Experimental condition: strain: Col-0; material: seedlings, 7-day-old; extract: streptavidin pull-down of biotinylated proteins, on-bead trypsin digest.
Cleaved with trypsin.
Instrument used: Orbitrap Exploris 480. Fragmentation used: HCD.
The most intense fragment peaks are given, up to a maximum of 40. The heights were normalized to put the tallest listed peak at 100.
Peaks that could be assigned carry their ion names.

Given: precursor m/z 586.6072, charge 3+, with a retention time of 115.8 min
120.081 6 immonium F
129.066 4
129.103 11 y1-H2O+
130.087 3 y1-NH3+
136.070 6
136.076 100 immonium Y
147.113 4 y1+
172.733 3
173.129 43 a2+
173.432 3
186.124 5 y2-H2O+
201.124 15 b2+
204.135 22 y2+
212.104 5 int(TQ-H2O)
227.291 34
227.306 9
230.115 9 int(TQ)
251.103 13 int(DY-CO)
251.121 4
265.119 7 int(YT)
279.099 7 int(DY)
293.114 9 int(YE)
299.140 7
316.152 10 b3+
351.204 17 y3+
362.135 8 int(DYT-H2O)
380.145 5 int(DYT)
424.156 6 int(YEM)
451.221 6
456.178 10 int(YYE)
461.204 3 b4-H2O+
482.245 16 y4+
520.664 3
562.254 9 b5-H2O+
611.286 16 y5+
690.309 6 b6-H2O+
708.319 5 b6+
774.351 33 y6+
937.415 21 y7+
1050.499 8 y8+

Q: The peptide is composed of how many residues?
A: Number of residues: 14.

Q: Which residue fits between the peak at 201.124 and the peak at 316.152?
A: Between the peaks lies a gap of 115.028, matching aspartate (D), for which the residue mass is 115.027.

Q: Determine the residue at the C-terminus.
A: The residue is lysine (K).

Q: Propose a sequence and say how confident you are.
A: TVDYTQLYYEMFGK
Confidence in the match: 0.99
Not ruled out: n/a